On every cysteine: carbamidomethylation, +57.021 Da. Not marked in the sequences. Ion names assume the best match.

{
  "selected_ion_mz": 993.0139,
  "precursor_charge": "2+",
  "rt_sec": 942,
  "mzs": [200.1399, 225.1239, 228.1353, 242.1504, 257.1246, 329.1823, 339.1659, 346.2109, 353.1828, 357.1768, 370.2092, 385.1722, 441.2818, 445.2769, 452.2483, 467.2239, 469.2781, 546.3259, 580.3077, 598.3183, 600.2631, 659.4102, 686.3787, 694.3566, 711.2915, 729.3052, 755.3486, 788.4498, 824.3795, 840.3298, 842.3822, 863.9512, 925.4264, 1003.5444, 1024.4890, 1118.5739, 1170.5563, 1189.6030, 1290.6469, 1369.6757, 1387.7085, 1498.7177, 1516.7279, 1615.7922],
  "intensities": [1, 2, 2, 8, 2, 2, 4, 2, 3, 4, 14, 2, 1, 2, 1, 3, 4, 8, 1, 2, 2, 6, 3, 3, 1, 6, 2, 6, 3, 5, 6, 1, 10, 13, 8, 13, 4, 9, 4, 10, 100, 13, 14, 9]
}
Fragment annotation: 346.2109: y_3 +QAK, 445.2769: y_4 +V, 546.3259: y_5 +T, 659.4102: y_6 +L, 788.4498: y_7 +E, 1003.5444: y_9 +SQ, 1118.5739: y_10 +D, 1189.6030: y_11 +A, 1290.6469: y_12 +T, 1387.7085: y_13 +P, 694.3566: y_13 2+, 242.1504: b_2 +LQ, 370.2092: b_3 +Q, 469.2781: b_4 +V, 598.3183: b_5 +E, 200.1399: y_2-H2O, 329.1823: y_3-NH3, 225.1239: b_2-NH3, 353.1828: b_3-NH3, 452.2483: b_4-NH3, 580.3077: b_5-H2O, 441.2818: a_4, 228.1353: internal QV, 257.1246: internal QQ, 339.1659: internal QVE-H2O, 357.1768: internal QVE, 385.1722: internal PTAD, 600.2631: internal PTADSQ
Candidates, best first:
#1 LQQVEPTADSQELTVQAK: near certain
Elemental formula: C84H141N23O32 | Theoretical neutral mass: 1984.0113 Da | Mass error: +1.0 ppm | Share of listed intensity explained: 70% | Measured neutral mass: 1984.013 Da | Order taken from the database: L1-Q2, S10-Q11, Q16-K18

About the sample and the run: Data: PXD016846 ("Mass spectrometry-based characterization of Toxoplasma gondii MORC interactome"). The study covers Toxoplasma gondii RH and Toxoplasma gondii PRU. The digest was prepared with trypsin.